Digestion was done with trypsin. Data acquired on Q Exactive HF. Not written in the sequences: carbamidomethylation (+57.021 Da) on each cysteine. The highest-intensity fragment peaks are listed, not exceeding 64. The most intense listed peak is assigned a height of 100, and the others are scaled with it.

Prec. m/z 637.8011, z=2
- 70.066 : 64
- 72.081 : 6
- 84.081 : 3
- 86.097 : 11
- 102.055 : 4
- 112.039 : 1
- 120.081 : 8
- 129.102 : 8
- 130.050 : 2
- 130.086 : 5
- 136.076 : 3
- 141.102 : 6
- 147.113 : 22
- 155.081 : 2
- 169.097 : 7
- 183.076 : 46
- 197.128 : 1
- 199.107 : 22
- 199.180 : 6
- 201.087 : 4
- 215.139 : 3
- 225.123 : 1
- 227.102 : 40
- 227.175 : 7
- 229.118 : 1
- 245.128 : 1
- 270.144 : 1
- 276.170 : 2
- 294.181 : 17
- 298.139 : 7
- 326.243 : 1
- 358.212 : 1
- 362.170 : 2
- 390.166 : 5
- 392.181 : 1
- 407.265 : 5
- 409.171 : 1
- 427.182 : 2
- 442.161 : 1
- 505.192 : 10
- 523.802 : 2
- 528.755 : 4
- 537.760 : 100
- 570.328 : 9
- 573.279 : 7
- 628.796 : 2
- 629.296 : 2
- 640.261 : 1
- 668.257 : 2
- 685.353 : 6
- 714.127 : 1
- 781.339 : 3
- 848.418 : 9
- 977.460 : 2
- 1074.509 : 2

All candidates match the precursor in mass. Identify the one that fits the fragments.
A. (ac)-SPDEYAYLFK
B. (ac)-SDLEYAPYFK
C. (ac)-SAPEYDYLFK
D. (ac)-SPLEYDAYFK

C - (ac)-SAPEYDYLFK.

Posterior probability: 99%
Peak labels: 70.066 is immonium P, 84.081 is immonium K-NH3, 86.097 is immonium L/I, 102.055 is a(1), 120.081 is immonium F, 129.102 is y(1)-H2O, 130.050 is b(1), 130.086 is y(1)-NH3, 136.076 is immonium Y, 141.102 is internal AP-CO, 147.113 is y(1), 169.097 is internal AP, 183.076 is b(2)-H2O, 199.107 is internal PE-CO, 201.087 is b(2), 227.102 is internal PE, 270.144 is a(3), 276.170 is y(2)-H2O, 294.181 is y(2), 298.139 is b(3), 390.166 is internal PEY, 392.181 is internal DYL, 407.265 is y(3), 409.171 is b(4)-H2O, 427.182 is b(4), 442.161 is internal YDY, 505.192 is internal PEYD, 528.755 is y(8)-H2O(2+), 537.760 is y(8)(2+), 570.328 is y(4), 573.279 is y(9)(2+), 628.796 is parent-H2O(2+), 629.296 is parent-H2O(2+) M+1, 668.257 is internal PEYDY, 685.353 is y(5), 781.339 is internal PEYDYL, 848.418 is y(6), 977.460 is y(7), 1074.509 is y(8)